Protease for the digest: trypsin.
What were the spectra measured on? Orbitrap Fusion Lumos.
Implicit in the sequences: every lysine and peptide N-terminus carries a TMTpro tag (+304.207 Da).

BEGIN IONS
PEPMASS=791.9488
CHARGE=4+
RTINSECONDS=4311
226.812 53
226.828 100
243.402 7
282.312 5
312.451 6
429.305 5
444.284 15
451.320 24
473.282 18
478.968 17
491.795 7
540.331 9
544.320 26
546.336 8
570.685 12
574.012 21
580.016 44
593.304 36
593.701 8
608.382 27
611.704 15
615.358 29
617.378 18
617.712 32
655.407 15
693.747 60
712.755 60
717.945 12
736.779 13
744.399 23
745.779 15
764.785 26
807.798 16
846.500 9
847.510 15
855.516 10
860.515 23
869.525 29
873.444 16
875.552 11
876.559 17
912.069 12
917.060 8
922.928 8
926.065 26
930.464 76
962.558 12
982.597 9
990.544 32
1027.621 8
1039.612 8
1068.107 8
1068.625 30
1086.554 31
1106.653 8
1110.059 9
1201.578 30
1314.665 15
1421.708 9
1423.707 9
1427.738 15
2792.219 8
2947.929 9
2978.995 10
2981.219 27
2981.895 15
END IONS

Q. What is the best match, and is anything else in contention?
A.
* RVVIN[Deamidated]KDTTTIIDGVGEEAAIQGR 95%

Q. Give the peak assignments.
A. y4 (473.282), y5 +A (544.320), y6 +A (615.358), y7 +E (744.399), y8 +E (873.444), y9 +G (930.464), y11 +GV (1086.554), y12 +D (1201.578), y13 +I (1314.665), y14 +I (1427.738), b5++ (444.284), b7++ +KD (717.945), b7+++ (478.968), b9+++ +TT (546.336), b10++ +T (869.525), b10+++ (580.016), b11++ +I (926.065), b11+++ (617.712), b12++ +I (982.597), b12+++ (655.407), b13+++ +D (693.747), b14++ +G (1068.625), b14+++ (712.755), b15+++ +V (745.779), b16+++ +G (764.785), b17+++ +E (807.798), b10-H2O++ (860.515), b11-H2O++ (917.060)

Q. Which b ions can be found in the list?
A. b5, b7, b9, b10, b11, b12, b13, b14, b15, b16 and b17.

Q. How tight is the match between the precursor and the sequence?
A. The calculated m/z is 791.9497, so the error is -1.2 ppm.